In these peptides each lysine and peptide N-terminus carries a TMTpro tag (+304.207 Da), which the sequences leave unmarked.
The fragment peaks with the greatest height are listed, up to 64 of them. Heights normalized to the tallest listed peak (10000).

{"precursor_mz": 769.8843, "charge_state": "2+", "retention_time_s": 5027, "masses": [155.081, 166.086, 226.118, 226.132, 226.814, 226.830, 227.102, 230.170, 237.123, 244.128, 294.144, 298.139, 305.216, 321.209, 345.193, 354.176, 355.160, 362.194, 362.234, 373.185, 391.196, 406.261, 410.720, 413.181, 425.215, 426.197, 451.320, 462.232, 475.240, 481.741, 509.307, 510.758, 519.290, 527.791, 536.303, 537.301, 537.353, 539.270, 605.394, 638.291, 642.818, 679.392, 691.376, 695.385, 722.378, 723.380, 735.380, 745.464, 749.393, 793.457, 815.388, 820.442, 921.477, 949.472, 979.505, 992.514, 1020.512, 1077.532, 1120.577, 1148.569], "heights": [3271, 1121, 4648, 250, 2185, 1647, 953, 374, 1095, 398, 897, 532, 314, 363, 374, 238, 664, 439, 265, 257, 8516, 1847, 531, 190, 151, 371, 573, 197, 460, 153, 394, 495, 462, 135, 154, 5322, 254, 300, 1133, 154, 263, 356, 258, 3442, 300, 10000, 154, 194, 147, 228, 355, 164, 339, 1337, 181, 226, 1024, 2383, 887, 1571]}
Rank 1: TMWPEAGAPGAF
Confidence: near certain, 99%
Lower-ranked matches: nothing close
Chemical formula: C65[13C]7H104N14[15N]2O19S
Theoretical neutral mass: 1537.7560 Da
Precursor mass error: -1.3 ppm
Intensity explained: 79%
Bonds covered: 10 of 11
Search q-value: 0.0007
Protein match: EF-hand domain-containing protein (Bd2723, Q6MJP7)
Residues: 246-257
Observed mass: 1537.754 Da
Peak annotations:
155.08,int PG
166.09,y1
226.12,int GAP
227.10,int PE
237.12,y2
294.14,y3
298.14,int PEA
305.22,intact tag
355.16,int PEAG
373.19,y4-H2O
391.20,y4
406.26,b1
413.18,int WPE
426.20,int PEAGA
462.23,y5
509.31,a2
519.29,b2-H2O
537.30,b2
695.39,a3
723.38,b3
921.48,a5
949.47,b5
992.51,a6
1020.51,b6
1077.53,b7
1120.58,a8
1148.57,b8

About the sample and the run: The peptides come from proteins digested with trypsin. MS instrument: Orbitrap Fusion Lumos.